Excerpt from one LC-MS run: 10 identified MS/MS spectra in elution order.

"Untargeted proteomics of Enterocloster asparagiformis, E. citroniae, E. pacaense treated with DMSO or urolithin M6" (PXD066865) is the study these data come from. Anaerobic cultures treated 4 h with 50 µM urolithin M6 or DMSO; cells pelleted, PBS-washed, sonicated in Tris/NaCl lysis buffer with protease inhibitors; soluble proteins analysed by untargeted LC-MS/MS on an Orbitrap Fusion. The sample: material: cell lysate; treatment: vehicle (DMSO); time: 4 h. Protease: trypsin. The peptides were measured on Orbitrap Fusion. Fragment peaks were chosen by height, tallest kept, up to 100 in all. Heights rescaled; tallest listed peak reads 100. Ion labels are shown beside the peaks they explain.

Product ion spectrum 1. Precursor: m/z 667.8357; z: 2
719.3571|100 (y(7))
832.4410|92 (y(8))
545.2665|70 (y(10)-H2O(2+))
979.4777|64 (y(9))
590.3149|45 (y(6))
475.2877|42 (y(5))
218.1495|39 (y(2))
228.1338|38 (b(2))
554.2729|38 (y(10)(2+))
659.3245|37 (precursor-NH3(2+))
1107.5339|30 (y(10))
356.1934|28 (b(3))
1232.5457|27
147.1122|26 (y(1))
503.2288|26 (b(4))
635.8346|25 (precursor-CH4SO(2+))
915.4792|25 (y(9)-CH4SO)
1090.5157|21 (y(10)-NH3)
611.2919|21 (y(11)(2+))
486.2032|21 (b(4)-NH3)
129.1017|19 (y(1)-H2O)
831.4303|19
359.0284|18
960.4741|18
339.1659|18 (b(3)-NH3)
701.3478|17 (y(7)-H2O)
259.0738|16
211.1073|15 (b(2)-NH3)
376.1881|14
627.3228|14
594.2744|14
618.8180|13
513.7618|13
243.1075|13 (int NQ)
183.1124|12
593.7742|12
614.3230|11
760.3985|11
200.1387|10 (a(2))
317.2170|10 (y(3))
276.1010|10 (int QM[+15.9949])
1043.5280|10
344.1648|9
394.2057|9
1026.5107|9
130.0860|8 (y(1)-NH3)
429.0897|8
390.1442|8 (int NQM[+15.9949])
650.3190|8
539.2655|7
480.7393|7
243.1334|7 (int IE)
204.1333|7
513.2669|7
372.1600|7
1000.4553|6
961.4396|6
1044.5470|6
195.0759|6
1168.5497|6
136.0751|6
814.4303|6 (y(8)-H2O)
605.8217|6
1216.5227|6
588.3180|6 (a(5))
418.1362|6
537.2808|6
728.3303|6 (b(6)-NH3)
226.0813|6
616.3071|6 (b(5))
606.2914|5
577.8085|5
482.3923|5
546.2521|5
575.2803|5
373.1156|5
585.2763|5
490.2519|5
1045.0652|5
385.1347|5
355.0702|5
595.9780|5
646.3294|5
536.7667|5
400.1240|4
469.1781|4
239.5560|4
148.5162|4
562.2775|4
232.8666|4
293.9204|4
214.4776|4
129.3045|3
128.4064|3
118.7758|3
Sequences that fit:
* LNQM[+15.9949]IEDGTVAK, probability 99%
Molecular formula: C55H95N15O21S; Share of listed intensity explained: 67%

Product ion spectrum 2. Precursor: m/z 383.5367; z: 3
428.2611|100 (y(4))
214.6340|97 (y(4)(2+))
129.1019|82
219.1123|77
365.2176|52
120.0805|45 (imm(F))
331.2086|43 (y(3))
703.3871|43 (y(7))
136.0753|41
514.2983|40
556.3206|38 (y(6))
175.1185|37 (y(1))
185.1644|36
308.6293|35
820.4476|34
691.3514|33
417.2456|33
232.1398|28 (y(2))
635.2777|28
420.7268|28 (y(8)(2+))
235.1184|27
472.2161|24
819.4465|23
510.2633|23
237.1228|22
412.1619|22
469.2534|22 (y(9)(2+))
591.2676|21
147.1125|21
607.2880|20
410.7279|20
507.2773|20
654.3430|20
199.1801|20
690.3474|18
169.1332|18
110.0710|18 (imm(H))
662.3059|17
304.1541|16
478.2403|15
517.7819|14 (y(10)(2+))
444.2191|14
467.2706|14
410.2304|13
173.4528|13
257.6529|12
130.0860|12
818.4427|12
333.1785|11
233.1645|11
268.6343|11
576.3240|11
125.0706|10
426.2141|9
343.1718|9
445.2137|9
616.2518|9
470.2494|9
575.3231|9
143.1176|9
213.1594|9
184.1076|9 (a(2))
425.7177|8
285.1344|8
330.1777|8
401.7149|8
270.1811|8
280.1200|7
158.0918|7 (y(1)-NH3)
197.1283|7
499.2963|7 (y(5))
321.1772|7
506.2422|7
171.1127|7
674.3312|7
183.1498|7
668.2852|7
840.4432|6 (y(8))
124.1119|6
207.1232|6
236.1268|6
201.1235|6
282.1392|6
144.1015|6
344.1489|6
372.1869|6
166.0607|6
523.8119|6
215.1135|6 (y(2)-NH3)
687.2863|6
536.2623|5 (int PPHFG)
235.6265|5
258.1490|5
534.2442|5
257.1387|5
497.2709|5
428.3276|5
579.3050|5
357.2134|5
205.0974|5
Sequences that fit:
* NPPHFGAPVGR, probability 99%
Molecular formula: C52H77N17O13; Share of listed intensity explained: 30%

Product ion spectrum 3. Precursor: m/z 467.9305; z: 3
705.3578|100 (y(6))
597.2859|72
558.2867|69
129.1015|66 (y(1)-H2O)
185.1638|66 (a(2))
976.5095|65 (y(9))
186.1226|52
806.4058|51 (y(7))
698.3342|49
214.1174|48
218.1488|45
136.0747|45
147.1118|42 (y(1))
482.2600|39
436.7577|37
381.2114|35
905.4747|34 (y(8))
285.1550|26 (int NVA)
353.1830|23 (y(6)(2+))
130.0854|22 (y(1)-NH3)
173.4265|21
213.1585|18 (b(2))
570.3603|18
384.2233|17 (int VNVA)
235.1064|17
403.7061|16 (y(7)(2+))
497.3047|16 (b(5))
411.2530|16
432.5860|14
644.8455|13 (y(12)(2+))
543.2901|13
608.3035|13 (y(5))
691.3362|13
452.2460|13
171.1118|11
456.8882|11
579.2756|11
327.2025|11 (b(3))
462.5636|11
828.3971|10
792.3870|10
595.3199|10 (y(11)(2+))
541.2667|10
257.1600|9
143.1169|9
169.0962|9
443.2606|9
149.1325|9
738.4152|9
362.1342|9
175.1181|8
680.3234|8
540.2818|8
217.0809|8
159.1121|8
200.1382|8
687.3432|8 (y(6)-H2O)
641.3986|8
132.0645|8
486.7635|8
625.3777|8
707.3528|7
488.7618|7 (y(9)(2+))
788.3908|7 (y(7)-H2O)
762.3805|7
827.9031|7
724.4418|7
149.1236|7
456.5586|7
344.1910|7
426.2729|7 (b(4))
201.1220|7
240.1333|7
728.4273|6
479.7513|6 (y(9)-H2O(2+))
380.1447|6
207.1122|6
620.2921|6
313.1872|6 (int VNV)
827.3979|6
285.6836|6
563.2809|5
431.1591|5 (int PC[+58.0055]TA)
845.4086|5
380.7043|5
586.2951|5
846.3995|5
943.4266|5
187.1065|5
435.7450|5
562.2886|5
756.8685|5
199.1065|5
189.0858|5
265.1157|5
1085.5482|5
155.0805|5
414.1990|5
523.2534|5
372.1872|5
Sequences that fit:
* IVNVAVTPC[+58.0055]TAKK, probability 90%
Probable second peptide in the scan: KQSVDFTDTYAK, charge 3, m/z 468.23; its peaks: 218.1488 y(2), 257.1600 b(2), 344.1910 b(3), 381.2114 y(3), 443.2606 b(4), 482.2600 y(4), 558.2867 b(5), 597.2859 y(5), 698.3342 y(6)

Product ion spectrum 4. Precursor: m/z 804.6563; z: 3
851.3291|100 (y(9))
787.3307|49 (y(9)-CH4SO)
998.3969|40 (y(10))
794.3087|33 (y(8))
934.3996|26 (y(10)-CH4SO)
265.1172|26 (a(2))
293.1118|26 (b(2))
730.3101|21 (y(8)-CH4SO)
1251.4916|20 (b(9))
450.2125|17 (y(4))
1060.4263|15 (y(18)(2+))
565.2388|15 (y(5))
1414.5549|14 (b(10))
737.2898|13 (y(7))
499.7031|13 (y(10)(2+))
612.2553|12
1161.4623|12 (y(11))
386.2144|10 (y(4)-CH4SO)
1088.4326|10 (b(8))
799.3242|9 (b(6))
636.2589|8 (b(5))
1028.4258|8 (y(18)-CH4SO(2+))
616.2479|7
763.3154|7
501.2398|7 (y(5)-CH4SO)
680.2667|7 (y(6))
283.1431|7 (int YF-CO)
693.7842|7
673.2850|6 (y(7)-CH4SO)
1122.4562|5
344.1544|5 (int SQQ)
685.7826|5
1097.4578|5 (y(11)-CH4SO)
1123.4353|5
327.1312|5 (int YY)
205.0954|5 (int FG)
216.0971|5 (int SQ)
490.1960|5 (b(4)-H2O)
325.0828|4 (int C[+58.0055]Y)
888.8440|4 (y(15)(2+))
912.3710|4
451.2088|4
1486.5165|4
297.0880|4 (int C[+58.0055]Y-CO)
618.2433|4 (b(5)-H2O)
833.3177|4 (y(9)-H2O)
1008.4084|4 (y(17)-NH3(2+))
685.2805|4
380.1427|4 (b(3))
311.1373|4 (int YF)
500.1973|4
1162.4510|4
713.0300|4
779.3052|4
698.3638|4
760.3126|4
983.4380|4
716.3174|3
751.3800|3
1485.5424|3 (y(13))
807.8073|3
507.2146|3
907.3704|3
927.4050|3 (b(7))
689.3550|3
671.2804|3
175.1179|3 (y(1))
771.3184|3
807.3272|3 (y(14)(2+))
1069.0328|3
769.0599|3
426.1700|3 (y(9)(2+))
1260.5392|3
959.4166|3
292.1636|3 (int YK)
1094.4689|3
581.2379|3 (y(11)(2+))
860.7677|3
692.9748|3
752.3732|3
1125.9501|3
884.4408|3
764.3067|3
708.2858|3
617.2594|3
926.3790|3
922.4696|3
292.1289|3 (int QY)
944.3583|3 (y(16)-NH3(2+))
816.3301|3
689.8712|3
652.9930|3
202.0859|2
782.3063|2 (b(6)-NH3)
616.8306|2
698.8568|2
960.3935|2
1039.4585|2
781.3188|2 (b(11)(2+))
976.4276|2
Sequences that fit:
* YESQQYKC[+58.0055]YYFGGGDDGAM[+15.9949]R, probability 90%
Species: Enterocloster citroniae

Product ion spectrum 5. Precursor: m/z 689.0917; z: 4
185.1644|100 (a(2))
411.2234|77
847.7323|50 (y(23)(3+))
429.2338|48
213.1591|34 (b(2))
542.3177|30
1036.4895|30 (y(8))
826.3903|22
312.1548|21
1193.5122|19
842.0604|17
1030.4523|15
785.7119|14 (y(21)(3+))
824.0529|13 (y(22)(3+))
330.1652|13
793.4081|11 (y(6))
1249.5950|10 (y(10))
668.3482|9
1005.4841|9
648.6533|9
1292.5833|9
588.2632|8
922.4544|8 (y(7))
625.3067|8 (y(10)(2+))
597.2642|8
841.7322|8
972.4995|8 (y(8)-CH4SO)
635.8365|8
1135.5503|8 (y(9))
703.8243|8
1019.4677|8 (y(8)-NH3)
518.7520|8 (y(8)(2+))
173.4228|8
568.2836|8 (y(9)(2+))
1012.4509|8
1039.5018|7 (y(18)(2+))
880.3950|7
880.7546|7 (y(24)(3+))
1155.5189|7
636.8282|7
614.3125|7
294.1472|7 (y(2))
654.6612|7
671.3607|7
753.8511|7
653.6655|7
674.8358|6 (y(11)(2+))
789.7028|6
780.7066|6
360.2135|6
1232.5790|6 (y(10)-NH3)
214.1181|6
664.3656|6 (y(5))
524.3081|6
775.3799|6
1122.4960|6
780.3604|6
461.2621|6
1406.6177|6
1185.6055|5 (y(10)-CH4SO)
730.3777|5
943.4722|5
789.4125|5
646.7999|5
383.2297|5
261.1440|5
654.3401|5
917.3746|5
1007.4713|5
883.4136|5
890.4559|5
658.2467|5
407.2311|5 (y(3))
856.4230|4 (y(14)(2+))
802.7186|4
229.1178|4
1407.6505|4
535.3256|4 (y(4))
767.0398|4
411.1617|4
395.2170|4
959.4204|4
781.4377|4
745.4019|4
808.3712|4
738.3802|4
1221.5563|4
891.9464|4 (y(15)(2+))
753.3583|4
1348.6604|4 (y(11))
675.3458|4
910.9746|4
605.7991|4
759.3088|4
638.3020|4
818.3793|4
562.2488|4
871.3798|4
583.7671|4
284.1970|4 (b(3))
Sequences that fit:
* LVADGGYGHTASLYVNVNEEEKIM[+15.9949]K, probability 99%
Molecular formula: C120H189N31O41S; Share of listed intensity explained: 39%

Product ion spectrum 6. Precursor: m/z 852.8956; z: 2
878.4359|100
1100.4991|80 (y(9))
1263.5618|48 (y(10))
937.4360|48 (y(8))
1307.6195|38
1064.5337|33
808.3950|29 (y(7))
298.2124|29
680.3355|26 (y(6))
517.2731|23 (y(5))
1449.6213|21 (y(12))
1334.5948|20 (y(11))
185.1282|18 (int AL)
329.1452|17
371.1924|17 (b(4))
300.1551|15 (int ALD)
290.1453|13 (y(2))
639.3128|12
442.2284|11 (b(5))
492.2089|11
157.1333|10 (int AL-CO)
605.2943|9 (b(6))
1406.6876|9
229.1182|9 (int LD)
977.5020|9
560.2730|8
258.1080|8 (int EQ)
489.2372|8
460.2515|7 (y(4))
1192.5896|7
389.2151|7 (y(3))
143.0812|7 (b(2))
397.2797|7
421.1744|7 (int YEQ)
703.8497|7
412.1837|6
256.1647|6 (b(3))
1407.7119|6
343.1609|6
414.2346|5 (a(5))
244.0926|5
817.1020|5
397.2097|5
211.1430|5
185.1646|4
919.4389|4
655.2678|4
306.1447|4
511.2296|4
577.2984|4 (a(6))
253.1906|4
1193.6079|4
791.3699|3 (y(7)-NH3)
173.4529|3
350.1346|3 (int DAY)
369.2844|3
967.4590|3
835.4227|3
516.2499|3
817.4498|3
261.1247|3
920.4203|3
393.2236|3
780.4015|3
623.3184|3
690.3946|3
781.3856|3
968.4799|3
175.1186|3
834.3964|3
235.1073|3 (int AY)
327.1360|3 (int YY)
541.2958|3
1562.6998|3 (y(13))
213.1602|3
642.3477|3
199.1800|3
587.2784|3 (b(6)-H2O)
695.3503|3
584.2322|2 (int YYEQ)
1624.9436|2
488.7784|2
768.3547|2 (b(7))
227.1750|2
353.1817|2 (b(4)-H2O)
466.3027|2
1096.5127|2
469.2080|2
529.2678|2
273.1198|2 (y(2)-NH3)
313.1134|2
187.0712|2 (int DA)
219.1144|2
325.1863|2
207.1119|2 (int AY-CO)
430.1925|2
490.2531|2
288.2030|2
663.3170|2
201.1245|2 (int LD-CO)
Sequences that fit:
* AALDAYYEQYGAVRD, probability 99%
Molecular formula: C76H109N19O26; Share of listed intensity explained: 52%; Species: [Clostridium] asparagiforme

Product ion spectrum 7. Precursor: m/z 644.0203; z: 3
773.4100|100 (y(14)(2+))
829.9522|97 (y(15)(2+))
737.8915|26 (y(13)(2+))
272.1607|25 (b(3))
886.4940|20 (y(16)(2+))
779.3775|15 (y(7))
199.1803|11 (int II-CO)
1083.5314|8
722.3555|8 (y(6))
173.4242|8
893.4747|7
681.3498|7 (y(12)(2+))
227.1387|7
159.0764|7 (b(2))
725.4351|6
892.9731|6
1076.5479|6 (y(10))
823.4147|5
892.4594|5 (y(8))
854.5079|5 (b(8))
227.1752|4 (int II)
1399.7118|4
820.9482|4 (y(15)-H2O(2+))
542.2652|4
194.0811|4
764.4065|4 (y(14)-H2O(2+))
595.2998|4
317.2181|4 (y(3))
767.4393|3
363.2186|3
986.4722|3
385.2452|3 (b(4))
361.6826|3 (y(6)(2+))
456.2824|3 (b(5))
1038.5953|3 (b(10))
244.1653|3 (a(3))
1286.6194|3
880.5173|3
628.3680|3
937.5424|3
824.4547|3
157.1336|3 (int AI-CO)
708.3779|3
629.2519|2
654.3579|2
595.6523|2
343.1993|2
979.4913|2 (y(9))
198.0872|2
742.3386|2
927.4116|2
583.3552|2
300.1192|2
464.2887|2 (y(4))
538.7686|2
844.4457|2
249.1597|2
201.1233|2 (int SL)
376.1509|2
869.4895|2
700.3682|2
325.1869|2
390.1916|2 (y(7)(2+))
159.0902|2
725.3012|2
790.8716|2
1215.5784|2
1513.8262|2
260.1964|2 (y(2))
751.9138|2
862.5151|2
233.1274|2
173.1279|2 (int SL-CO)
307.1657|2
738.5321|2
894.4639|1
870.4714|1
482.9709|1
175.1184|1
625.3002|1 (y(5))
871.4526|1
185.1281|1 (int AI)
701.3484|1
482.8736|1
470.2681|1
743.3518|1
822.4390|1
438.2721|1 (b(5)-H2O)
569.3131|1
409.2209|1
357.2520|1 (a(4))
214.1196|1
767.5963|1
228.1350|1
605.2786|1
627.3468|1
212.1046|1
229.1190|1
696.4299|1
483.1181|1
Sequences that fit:
* SAIIALREPSLGPC[+58.0055]FGIK, probability 90%

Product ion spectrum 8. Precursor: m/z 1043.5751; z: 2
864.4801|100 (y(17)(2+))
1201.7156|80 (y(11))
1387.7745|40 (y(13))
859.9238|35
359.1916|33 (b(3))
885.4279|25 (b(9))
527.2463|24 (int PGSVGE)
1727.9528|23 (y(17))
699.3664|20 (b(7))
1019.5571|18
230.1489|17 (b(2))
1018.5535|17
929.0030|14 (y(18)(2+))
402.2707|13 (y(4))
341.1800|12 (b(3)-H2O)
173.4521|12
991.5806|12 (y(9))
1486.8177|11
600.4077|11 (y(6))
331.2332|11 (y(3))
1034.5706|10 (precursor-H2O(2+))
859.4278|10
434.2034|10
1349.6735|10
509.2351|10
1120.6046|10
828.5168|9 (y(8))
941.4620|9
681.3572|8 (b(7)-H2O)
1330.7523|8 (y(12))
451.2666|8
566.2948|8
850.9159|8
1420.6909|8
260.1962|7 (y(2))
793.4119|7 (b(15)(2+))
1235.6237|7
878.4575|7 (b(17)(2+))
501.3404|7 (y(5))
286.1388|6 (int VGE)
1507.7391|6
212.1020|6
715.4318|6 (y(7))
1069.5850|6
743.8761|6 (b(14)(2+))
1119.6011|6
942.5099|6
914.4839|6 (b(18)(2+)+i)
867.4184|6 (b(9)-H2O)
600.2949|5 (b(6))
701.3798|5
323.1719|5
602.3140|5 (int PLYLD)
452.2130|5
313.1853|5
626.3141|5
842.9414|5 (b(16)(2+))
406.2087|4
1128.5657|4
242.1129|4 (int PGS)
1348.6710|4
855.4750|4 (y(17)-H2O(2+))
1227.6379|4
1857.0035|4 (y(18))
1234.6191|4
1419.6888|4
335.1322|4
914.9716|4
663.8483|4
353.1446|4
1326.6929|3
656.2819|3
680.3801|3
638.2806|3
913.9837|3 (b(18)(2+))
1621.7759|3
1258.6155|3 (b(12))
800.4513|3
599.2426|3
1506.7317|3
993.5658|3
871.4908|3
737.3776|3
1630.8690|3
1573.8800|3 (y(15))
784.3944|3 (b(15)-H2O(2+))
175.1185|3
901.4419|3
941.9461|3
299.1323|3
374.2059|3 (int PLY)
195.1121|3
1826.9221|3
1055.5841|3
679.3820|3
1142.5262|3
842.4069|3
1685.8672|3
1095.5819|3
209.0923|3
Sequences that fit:
* TKEPGSVGEPLYLDVVAALK, probability 99%
Molecular formula: C95H156N22O30; Share of listed intensity explained: 62%; Species: Enterocloster hominis

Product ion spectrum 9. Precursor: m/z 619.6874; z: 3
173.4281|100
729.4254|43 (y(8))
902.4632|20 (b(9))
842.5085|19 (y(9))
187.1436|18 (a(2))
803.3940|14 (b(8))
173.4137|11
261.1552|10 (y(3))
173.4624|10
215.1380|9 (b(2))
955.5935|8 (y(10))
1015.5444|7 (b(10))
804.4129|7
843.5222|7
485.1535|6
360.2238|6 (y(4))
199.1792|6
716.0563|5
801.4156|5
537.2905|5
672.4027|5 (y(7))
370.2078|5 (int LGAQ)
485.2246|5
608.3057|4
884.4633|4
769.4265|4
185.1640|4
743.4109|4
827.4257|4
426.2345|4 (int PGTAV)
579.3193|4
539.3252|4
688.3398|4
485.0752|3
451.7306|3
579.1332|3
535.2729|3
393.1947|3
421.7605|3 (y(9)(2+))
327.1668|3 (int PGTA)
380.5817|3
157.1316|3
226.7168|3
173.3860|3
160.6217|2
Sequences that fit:
* TLFDPGTAVILGAQIVGGK, probability 90%
Molecular formula: C85H141N21O25; Share of listed intensity explained: 43%; Species: Enterocloster hominis

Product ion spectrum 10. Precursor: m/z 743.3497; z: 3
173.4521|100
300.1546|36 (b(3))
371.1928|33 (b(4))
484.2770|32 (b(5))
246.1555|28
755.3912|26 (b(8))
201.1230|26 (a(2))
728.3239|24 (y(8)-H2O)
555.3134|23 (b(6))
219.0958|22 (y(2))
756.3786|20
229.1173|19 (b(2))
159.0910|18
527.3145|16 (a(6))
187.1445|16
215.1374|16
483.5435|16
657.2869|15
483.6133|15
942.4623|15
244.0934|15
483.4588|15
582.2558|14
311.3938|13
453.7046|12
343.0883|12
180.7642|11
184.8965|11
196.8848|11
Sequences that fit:
* DLAALAAELGDGNAAELGDGNAAE, probability 90%
Molecular formula: C91H146N26O39; Share of listed intensity explained: 41%; Species: Enterocloster hominis